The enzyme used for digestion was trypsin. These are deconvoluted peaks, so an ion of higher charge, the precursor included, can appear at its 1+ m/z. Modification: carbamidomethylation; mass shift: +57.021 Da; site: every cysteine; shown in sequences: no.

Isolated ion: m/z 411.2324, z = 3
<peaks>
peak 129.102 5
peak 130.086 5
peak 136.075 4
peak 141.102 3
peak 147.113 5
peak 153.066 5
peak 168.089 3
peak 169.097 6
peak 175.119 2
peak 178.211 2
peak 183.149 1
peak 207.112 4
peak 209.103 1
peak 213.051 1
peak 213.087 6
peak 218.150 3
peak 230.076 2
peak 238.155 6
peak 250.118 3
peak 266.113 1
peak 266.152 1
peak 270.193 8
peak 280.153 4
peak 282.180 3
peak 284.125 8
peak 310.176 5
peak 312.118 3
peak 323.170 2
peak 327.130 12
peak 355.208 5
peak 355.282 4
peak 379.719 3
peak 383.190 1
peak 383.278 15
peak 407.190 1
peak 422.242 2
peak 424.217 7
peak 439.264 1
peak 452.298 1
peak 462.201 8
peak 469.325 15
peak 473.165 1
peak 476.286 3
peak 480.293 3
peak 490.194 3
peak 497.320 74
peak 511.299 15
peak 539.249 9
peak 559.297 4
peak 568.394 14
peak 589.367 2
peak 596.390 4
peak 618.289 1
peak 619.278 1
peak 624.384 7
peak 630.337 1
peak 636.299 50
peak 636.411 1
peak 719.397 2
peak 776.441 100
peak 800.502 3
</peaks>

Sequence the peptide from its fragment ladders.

Precursor: m/z 411.2324; charge: 3+; neutral mass: 1230.675 Da.

y series, C-terminal residue first, counted from water plus a proton (19.018):
y1 147.113: +128.095 = K
y2 310.176: +163.063 = Y
y3 424.217: +114.041 = N
y4 539.249: +115.032 = D
y5 636.299: +97.050 = P
MH+ - last y ion: 595.38 = a gap (residues unknown)

The b series goes from the N-terminus, and its starting value is a proton (1.007):
b2 270.193: +269.186 = maybe L/I + R; order not shown
b3 383.278: +113.085 = L/I
b4 497.320: +114.042 = N
b5 596.390: +99.070 = V

The steps fix [269.186]LNVPDNYK, where a mass stands for residues that they leave open. Any L could be I.

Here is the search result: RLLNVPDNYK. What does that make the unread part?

269.186 Da is RL, whose residues add up to 269.185.
Peptide mass: 1230.672 Da (calculated).

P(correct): 99%
Labelled peaks:
b4 497.320
y5 636.299
b3 383.278
a4 469.325
a5 568.394
int(PDN) 327.130
y4 539.249
b2 270.193
y3 424.217
int(PD) 213.087
y1-18 129.102
y1 147.113
y2 310.176
y1-17 130.086
a3 355.282
imm Y 136.075
b5 596.390
int(PDNY) 490.194
b4-17 480.293
int(DN) 230.076
y5-18 618.289
y5-17 619.278
y3-17 407.190